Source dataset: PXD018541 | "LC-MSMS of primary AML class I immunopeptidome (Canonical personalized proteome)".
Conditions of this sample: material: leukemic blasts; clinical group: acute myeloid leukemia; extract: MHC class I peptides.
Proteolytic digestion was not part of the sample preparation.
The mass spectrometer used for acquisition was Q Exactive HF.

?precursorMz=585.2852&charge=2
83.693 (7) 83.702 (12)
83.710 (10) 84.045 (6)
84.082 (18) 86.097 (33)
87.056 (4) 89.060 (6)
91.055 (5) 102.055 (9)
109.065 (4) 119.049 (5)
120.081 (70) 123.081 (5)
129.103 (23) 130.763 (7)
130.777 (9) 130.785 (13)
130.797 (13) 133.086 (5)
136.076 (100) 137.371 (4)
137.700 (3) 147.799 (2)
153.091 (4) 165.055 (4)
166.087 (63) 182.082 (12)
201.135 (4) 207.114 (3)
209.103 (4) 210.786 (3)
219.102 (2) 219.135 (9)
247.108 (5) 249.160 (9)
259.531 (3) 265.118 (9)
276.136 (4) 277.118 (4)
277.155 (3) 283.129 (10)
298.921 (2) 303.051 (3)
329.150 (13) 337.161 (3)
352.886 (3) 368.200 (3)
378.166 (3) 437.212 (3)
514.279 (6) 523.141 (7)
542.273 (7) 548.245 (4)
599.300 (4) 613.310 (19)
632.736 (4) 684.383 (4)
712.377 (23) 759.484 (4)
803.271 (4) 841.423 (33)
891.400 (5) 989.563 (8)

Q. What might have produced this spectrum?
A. LYQHAVEYF [0.99]

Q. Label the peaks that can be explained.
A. immonium Y 136.076 | immonium F 120.081 | y1 166.087 | b7 841.423 | immonium L/I 86.097 | b6 712.377 | b5 613.310 | y2 329.150 | a2 249.160 | immonium E 102.055 | b4 542.273 | immonium E-H2O 84.045 | a4 514.279 | a6 684.383 | internal-HA 209.103 | internal-QHA 337.161 | internal-HAVE 437.212 | b2 277.155

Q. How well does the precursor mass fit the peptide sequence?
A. The mass error is +0.5 ppm, as the calculated m/z is 585.2849.

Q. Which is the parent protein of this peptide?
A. Vacuolar protein sorting-associated protein 4A (VPS4A, Q9UN37), residues 31 to 39.

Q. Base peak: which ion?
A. Ion: immonium Y. m/z: 136.076. Corresponds to the immonium ion of tyrosine.

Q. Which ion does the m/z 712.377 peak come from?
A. Peak m/z 712.377 -> b6: the first 6 residues (LYQHAV), charge 1+.